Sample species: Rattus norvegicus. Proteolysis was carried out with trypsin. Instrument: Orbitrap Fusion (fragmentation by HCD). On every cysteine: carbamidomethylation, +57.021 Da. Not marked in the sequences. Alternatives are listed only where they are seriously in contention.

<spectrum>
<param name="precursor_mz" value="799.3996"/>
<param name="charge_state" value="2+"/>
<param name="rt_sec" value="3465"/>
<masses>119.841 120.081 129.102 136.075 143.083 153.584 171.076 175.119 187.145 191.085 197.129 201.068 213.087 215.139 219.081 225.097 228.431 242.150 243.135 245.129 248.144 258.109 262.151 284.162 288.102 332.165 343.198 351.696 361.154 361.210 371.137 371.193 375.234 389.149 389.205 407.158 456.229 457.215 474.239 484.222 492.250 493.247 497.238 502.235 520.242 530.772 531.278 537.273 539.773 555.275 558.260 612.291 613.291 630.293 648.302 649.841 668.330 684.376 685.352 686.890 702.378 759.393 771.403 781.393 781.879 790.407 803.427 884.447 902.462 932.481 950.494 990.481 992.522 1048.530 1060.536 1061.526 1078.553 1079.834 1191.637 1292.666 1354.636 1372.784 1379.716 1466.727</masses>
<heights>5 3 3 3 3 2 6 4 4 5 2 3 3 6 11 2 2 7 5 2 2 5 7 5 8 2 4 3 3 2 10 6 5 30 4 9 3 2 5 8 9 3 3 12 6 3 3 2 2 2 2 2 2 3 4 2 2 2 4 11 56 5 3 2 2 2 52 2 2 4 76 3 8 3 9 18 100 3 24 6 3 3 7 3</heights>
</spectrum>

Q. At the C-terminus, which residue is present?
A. That is arginine (R).

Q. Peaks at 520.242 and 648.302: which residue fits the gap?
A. It works out to 128.060, which fits glutamine (Q) (residue mass 128.059).

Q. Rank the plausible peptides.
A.
#1 MSSTIQFTPTEISR [very high, 99%]

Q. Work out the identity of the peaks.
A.
F immonium	120.081
y1+	175.119
int TI-CO	187.145
a2+	191.085
int TI-H2O	197.129
b2-H2O+	201.068
int TI	215.139
b2+	219.081
int IQ	242.150
int EI	243.135
y2+	262.151
b3-H2O+	288.102
int TIQ	343.198
y3+	375.234
b4-H2O+	389.149
int SSTI	389.205
b4+	407.158
a5+	492.250
b5-H2O+	502.235
b5+	520.242
y9-H2O++	530.772
y9-H2O++ 13C	531.278
y9++	539.773
b6-H2O+	630.293
b6+	648.302
y6-H2O+	684.376
y6-NH3+	685.352
y6+	702.378
y7+	803.427
y8-H2O+	932.481
y8+	950.494
y9-H2O+	1060.536
y9-NH3+	1061.526
y9+	1078.553
y10+	1191.637
y12+	1379.716

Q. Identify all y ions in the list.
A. y1, y2, y3, y6, y7, y8, y9, y10 and y12.

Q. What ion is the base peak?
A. The ion y9+ gives the peak at m/z 1078.553; it corresponds to the last 9 residues (QFTPTEISR), charge 1+.